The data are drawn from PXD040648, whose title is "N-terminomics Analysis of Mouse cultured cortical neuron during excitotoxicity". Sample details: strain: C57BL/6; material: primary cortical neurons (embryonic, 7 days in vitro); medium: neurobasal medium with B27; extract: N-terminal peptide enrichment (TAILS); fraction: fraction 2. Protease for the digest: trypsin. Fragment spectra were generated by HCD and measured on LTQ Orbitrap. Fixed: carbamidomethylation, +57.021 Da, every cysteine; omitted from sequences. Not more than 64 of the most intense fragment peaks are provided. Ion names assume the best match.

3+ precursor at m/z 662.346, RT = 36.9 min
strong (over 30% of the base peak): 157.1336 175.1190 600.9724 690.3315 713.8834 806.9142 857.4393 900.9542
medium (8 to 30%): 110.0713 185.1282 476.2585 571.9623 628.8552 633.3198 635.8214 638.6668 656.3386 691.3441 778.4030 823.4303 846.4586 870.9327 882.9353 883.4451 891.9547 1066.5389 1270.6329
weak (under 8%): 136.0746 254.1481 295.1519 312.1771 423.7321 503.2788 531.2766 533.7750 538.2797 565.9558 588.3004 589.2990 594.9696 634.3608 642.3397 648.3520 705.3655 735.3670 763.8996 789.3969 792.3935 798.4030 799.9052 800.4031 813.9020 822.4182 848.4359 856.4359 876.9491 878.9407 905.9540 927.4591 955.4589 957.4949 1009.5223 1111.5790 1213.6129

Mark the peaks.
175.1190 is y1 +R, 312.1771 is y2 +H, 690.3315 is y6, 846.4586 is y7 +K(+28.03), 423.7321 is y7++, 1009.5223 is y8 +Y, 1066.5389 is y9 +G, 533.7750 is y9++, 1213.6129 is y10 +F, 1270.6329 is y11 +G, 635.8214 is y11++, 713.8834 is y12++ +K(+28.03), 778.4030 is y13++ +E, 806.9142 is y14++ +G, 857.4393 is y15++ +T, 571.9623 is y15+++, 900.9542 is y16++ +S, 600.9724 is y16+++, 957.4949 is y17++ +L, 638.6668 is y17+++, 185.1282 is b2 +AL, 648.3520 is b12++, 763.8996 is b15++ +GSS, 905.9540 is b17++ +FH, 295.1519 is y2-NH3, 705.3655 is y12-NH3++, 798.4030 is y14-NH3++, 848.4359 is y15-H2O++, 891.9547 is y16-H2O++, 254.1481 is b3-H2O, 157.1336 is a2, 656.3386 is precursor-H2O+++, 110.0713 is Imm-H, 136.0746 is Imm-Y

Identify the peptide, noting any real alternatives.
ALSTGEK(+28.03)GFGYK(+28.03)GSSFHR
Probability correct: 0.90